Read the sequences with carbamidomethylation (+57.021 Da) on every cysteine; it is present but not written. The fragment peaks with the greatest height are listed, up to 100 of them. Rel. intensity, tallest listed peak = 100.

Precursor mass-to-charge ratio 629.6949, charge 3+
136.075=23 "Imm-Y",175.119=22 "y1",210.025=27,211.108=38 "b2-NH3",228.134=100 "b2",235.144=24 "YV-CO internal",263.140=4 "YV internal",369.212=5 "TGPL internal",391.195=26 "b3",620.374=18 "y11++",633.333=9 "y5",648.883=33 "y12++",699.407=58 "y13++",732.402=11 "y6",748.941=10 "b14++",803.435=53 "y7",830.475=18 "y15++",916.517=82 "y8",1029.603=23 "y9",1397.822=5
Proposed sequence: VQYVTGPLIIAVNKTDR (0.99)
Modified residues: none
Formula: C85H143N23O25
Monoisotopic mass: 1886.0625 Da
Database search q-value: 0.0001
Protein: GTPase Era (era, Q88MY4)
Precursor neutral mass: 1886.063 Da
Order taken from the database: V1-Q2, P7-L8, N13-K14, T15-D16

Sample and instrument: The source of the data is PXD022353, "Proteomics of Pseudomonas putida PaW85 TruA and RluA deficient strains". Sample origin: Pseudomonas putida KT2440. The sample: strain: PaW85 (KT2440 isogenic); material: whole cells; genotype: wild type; medium: M9 glucose + casamino acids; time: mid-log phase. Cleavage enzyme: trypsin. The mass spectrometer was LTQ Orbitrap XL.